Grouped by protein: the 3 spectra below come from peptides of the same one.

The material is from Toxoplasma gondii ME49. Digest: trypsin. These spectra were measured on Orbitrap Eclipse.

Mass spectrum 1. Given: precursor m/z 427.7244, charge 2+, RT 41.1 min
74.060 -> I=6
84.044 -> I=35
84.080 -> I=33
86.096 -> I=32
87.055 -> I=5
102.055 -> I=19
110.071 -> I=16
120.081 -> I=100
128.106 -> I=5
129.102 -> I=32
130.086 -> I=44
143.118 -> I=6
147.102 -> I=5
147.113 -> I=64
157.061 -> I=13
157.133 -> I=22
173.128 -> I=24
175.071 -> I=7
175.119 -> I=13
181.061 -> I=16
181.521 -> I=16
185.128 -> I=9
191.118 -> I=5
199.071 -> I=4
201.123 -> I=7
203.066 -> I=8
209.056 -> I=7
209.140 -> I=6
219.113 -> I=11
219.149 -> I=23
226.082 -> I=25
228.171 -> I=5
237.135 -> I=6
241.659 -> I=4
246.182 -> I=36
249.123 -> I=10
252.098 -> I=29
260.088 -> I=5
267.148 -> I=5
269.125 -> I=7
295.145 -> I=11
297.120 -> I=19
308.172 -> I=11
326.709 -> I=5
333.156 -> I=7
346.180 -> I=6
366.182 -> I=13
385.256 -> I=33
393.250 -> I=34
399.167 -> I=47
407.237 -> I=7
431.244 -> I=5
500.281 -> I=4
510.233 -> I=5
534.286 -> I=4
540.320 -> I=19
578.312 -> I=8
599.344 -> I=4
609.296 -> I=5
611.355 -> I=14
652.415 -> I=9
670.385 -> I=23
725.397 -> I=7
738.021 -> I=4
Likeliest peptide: ENAFFVK (confidence 0.99)
Matched peaks:
74.060 -> I=6 (?)
84.044 -> I=35 (immonium E-H2O)
84.080 -> I=33 (immonium K-NH3)
86.096 -> I=32 (?)
87.055 -> I=5 (immonium N)
102.055 -> I=19 (a1)
110.071 -> I=16 (?)
120.081 -> I=100 (immonium F)
128.106 -> I=5 (?)
129.102 -> I=32 (y1-H2O)
130.086 -> I=44 (y1-NH3)
143.118 -> I=6 (?)
147.102 -> I=5 (?)
147.113 -> I=64 (y1)
157.061 -> I=13 (?)
157.133 -> I=22 (?)
173.128 -> I=24 (?)
175.071 -> I=7 (?)
175.119 -> I=13 (?)
181.061 -> I=16 (?)
181.521 -> I=16 (?)
185.128 -> I=9 (?)
191.118 -> I=5 (?)
199.071 -> I=4 (?)
201.123 -> I=7 (?)
203.066 -> I=8 (?)
209.056 -> I=7 (?)
209.140 -> I=6 (?)
219.113 -> I=11 (?)
219.149 -> I=23 (?)
226.082 -> I=25 (b2-H2O)
228.171 -> I=5 (y2-H2O)
237.135 -> I=6 (?)
241.659 -> I=4 (?)
246.182 -> I=36 (y2)
249.123 -> I=10 (?)
252.098 -> I=29 (?)
260.088 -> I=5 (?)
267.148 -> I=5 (?)
269.125 -> I=7 (?)
295.145 -> I=11 (?)
297.120 -> I=19 (b3-H2O)
308.172 -> I=11 (?)
326.709 -> I=5 (?)
333.156 -> I=7 (int(NAF))
346.180 -> I=6 (?)
366.182 -> I=13 (int(AFF))
385.256 -> I=33 (?)
393.250 -> I=34 (y3)
399.167 -> I=47 (?)
407.237 -> I=7 (?)
431.244 -> I=5 (?)
500.281 -> I=4 (?)
510.233 -> I=5 (?)
534.286 -> I=4 (?)
540.320 -> I=19 (y4)
578.312 -> I=8 (?)
599.344 -> I=4 (?)
609.296 -> I=5 (?)
611.355 -> I=14 (y5)
652.415 -> I=9 (?)
670.385 -> I=23 (?)
725.397 -> I=7 (y6)
738.021 -> I=4 (?)

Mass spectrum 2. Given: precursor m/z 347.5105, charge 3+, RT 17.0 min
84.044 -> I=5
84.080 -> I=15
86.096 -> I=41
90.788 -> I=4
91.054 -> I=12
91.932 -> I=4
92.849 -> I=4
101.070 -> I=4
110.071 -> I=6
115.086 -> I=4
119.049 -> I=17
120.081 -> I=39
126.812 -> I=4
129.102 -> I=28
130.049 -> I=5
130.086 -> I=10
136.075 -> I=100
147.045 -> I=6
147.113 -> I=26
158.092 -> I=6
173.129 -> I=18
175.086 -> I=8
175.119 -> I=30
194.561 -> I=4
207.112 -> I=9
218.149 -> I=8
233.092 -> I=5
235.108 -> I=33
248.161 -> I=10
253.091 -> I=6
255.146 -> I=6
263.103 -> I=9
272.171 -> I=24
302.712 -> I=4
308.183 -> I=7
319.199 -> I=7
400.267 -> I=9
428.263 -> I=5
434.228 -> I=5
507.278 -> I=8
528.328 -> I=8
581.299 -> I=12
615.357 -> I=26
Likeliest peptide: YDFSQKPR (confidence 0.99)
Matched peaks:
84.044 -> I=5 (immonium Q-NH3)
84.080 -> I=15 (immonium K-NH3)
86.096 -> I=41 (?)
90.788 -> I=4 (?)
91.054 -> I=12 (?)
91.932 -> I=4 (?)
92.849 -> I=4 (?)
101.070 -> I=4 (immonium Q)
110.071 -> I=6 (?)
115.086 -> I=4 (?)
119.049 -> I=17 (?)
120.081 -> I=39 (immonium F)
126.812 -> I=4 (?)
129.102 -> I=28 (?)
130.049 -> I=5 (?)
130.086 -> I=10 (?)
136.075 -> I=100 (immonium Y)
147.045 -> I=6 (?)
147.113 -> I=26 (?)
158.092 -> I=6 (y1-NH3)
173.129 -> I=18 (?)
175.086 -> I=8 (?)
175.119 -> I=30 (y1)
194.561 -> I=4 (?)
207.112 -> I=9 (int(FS-CO))
218.149 -> I=8 (?)
233.092 -> I=5 (?)
235.108 -> I=33 (int(FS))
248.161 -> I=10 (?)
253.091 -> I=6 (?)
255.146 -> I=6 (y2-NH3)
263.103 -> I=9 (int(DF))
272.171 -> I=24 (y2)
302.712 -> I=4 (?)
308.183 -> I=7 (y5^2)
319.199 -> I=7 (?)
400.267 -> I=9 (y3)
428.263 -> I=5 (?)
434.228 -> I=5 (?)
507.278 -> I=8 (?)
528.328 -> I=8 (y4)
581.299 -> I=12 (?)
615.357 -> I=26 (y5)

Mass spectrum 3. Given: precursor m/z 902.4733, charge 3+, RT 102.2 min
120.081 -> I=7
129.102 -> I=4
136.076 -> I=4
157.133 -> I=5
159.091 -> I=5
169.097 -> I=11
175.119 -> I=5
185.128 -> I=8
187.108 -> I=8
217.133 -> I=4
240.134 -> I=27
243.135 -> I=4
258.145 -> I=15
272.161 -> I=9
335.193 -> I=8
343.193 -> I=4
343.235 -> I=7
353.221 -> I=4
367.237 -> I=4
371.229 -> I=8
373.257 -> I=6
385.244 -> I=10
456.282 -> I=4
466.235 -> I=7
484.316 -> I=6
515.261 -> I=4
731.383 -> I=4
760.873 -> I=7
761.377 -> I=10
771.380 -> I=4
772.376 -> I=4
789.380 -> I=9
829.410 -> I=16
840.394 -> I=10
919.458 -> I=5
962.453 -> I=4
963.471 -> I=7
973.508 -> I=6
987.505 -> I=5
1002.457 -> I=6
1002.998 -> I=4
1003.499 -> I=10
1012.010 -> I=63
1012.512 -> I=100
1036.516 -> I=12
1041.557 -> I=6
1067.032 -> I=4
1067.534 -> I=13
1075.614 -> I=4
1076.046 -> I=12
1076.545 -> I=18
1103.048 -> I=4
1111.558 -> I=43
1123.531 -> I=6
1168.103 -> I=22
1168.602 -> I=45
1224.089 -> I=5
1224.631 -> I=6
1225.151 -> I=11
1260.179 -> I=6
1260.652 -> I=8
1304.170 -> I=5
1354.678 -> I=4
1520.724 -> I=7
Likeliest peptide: VSALLAQPPRPFSAFSPVSTWMSTK (confidence 0.99)
Matched peaks:
120.081 -> I=7 (immonium F)
129.102 -> I=4 (y1-H2O)
136.076 -> I=4 (?)
157.133 -> I=5 (int(AL-CO))
159.091 -> I=5 (immonium W)
169.097 -> I=11 (b2-H2O)
175.119 -> I=5 (?)
185.128 -> I=8 (int(AL))
187.108 -> I=8 (b2)
217.133 -> I=4 (?)
240.134 -> I=27 (b3-H2O)
243.135 -> I=4 (?)
258.145 -> I=15 (b3)
272.161 -> I=9 (int(SAL))
335.193 -> I=8 (y3)
343.193 -> I=4 (?)
343.235 -> I=7 (a4)
353.221 -> I=4 (b4-H2O)
367.237 -> I=4 (?)
371.229 -> I=8 (b4)
373.257 -> I=6 (?)
385.244 -> I=10 (int(SALL))
456.282 -> I=4 (?)
466.235 -> I=7 (y4)
484.316 -> I=6 (b5)
515.261 -> I=4 (?)
731.383 -> I=4 (?)
760.873 -> I=7 (?)
761.377 -> I=10 (?)
771.380 -> I=4 (?)
772.376 -> I=4 (?)
789.380 -> I=9 (?)
829.410 -> I=16 (?)
840.394 -> I=10 (y7)
919.458 -> I=5 (?)
962.453 -> I=4 (?)
963.471 -> I=7 (?)
973.508 -> I=6 (?)
987.505 -> I=5 (?)
1002.457 -> I=6 (?)
1002.998 -> I=4 (y18-H2O^2)
1003.499 -> I=10 (y18-NH3^2)
1012.010 -> I=63 (y18^2)
1012.512 -> I=100 (y18^2 isotope)
1036.516 -> I=12 (y9)
1041.557 -> I=6 (?)
1067.032 -> I=4 (y19-H2O^2)
1067.534 -> I=13 (y19-NH3^2)
1075.614 -> I=4 (?)
1076.046 -> I=12 (y19^2)
1076.545 -> I=18 (y19^2 isotope)
1103.048 -> I=4 (y20-NH3^2)
1111.558 -> I=43 (y20^2)
1123.531 -> I=6 (?)
1168.103 -> I=22 (y21^2)
1168.602 -> I=45 (y21^2 isotope)
1224.089 -> I=5 (?)
1224.631 -> I=6 (y22^2)
1225.151 -> I=11 (?)
1260.179 -> I=6 (?)
1260.652 -> I=8 (?)
1304.170 -> I=5 (?)
1354.678 -> I=4 (?)
1520.724 -> I=7 (?)

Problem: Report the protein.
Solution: NADH:ubiquinone reductase (non-electrogenic) (NDH2-I, A0A125YSM7).

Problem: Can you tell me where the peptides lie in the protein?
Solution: VSALLAQPPRPFSAFSPVSTWMSTK (39-63), ENAFFVK (225-231), YDFSQKPR (472-479).

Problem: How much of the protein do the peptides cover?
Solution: Sequence coverage: 40/618 residues, 6%.